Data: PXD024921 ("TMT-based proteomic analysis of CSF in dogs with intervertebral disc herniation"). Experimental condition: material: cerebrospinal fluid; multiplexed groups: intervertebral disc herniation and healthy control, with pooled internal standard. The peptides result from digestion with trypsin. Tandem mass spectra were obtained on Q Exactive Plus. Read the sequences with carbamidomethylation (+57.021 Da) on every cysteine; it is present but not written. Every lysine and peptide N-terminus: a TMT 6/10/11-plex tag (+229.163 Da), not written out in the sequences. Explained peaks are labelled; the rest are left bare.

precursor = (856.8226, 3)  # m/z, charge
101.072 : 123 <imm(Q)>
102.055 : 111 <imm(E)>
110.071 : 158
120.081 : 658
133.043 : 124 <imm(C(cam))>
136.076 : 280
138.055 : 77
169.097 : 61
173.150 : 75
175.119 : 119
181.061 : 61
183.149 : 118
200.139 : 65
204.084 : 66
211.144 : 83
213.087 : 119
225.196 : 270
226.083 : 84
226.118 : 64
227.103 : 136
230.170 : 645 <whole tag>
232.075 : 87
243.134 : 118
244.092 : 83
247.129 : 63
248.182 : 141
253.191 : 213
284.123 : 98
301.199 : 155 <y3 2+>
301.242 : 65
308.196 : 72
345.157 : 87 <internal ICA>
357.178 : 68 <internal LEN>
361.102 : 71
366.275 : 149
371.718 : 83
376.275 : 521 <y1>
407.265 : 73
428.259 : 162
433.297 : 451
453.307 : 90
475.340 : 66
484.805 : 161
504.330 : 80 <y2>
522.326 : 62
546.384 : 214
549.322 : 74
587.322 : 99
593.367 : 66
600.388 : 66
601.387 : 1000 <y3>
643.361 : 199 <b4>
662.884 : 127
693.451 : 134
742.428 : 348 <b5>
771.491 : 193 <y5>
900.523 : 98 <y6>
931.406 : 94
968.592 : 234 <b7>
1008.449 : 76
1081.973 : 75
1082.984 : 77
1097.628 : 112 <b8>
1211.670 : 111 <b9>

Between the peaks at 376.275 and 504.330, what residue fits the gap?
The spacing of 128.055 matches glutamine (Q), whose residue mass is 128.059.

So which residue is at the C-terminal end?
K, lysine.

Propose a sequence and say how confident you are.
LANDVLLENICALEGLPQK
P(correct): 0.99
Competing matches: none

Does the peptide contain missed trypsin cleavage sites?
Count: 0.